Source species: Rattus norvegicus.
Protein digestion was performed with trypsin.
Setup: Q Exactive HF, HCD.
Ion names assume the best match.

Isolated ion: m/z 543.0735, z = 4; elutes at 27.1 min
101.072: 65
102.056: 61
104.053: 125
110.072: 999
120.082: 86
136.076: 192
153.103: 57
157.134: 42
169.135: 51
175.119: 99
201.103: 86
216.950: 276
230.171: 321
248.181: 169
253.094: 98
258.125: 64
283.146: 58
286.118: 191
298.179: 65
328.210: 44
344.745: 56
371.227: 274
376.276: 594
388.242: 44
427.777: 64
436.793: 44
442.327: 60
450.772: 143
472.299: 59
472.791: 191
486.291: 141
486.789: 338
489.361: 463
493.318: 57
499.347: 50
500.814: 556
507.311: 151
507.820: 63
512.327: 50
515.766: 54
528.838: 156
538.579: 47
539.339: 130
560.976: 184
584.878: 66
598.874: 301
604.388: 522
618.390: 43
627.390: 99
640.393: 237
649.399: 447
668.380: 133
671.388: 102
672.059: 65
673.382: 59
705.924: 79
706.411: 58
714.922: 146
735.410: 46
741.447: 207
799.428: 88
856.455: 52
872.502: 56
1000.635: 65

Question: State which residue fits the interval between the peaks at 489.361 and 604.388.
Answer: The residue matching the gap of 115.027 is aspartate (D), residue mass 115.027.

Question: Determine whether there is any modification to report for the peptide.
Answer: Yes. What should be reported: a TMT 6/10/11-plex tag on the N-terminus, a TMT 6/10/11-plex tag on K1 and a TMT 6/10/11-plex tag on K13.

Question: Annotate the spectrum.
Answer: 376.276 [y(1)] | 489.361 [y(2)] | 604.388 [y(3)] | 741.447 [y(4)] | 371.227 [y(4)²⁺] | 344.745 [b(2)²⁺] | 500.814 [b(5)²⁺] | 598.874 [b(7)²⁺] | 649.399 [b(8)²⁺] | 714.922 [b(9)²⁺] | 560.976 [b(11)³⁺] | 427.777 [b(4)-H2O²⁺] | 640.393 [b(8)-H2O²⁺] | 706.411 [b(9)-NH3²⁺] | 253.094 [internal-HD] | 298.179 [internal-PVT] | 101.072 [Q immonium] | 104.053 [M immonium] | 110.072 [H immonium] | 230.171 [intact tag]

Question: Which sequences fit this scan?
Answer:
1. (+229.16)-K(+229.16)TPSQPVTMHDLK(+229.16) [almost certain]

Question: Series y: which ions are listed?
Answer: y1, y2, y3 and y4.

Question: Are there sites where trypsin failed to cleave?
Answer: 1 missed, following K1.

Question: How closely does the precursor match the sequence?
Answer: By calculation the m/z is 543.0722, which means an error of +2.4 ppm.

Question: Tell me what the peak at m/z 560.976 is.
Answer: Ion: b(11)³⁺. m/z: 560.976. Corresponds to the first 11 residues (KTPSQPVTMHD), charge 3+.